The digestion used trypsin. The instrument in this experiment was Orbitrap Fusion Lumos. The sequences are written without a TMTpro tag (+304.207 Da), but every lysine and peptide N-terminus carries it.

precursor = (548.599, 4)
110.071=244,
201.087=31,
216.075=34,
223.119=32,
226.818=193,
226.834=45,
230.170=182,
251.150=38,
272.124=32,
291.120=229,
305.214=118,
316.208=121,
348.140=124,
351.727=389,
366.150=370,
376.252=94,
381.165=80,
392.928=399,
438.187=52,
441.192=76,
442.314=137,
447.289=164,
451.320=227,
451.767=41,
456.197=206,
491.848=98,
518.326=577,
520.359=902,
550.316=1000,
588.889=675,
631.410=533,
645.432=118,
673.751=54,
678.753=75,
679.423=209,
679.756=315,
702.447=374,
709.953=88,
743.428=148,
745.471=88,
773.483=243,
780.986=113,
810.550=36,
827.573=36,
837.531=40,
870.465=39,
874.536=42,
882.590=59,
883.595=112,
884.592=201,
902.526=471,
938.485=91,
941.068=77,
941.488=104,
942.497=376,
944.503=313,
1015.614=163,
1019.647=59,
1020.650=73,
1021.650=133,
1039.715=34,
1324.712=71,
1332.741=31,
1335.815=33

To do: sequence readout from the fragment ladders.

Precursor record: m/z 548.599 | charge 4+ | neutral mass 2190.367 Da.

b series read N-terminus first; origin at a proton (1.007):
b1 376.252: +375.245 = A with the terminal +304.21
b2 447.289: +71.037 = A
b3 518.326: +71.037 = A
b4 631.410: +113.084 = L/I
b5 702.447: +71.037 = A
b6 773.483: +71.036 = A
b7 902.526: +129.043 = E
b8 1015.614: +113.088 = L/I
MH+ - H2O - last b ion: 1157.75 = a gap, not read here

Combined: AAALAAEL[1157.75]. These steps give only the mass of each gap. L = Leu or Ile.

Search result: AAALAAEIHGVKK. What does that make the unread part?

HGVK[+304.2071]K[+304.2071] weighs 1157.753, for the gap of 1157.75.
The whole peptide comes to 2190.367 Da, against 2190.367 measured.

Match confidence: 0.99
Peaks accounted for: imm. H (110.071); internal-AE (201.087); internal-IH (251.150); internal-AAE (272.124); intact tag (305.214); b1 (376.252); y5+++ (392.928); y2++ (442.314); b2 (447.289); y1 (451.320); y3++ (491.848); b3 (518.326); y4++ (520.359); y5++ (588.889); b4 (631.410); y6++ (645.432); b5 (702.447); y7++ (709.953); y8++ (745.471); b6 (773.483); y9++ (780.986); y10++ (837.531); a7 (874.536); b7 (902.526); b8 (1015.614); y4 (1039.715)